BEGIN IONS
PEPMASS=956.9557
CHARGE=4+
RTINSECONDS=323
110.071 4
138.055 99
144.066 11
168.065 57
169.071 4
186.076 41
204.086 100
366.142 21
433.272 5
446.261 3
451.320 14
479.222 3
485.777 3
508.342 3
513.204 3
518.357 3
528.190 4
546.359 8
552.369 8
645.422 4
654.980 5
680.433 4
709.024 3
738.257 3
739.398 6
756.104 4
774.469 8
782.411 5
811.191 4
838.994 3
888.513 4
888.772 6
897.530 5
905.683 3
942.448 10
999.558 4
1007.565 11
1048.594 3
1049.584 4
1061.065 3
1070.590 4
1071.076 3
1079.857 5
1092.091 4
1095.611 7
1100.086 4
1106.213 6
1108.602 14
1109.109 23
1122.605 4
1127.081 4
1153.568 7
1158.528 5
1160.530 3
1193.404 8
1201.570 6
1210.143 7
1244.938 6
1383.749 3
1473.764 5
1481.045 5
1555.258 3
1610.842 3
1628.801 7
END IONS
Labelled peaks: no assignments
What it could be: not identified

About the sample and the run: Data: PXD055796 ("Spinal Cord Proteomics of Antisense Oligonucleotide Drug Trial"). Taxon: Homo sapiens. Recorded for this sample: run type: fraction series; material: spinal cord tissue; extract: high-pH reversed-phase peptide fraction; fraction: 86. Digestion was done with trypsin. Spectra from Orbitrap Astral, fragmentation method HCD.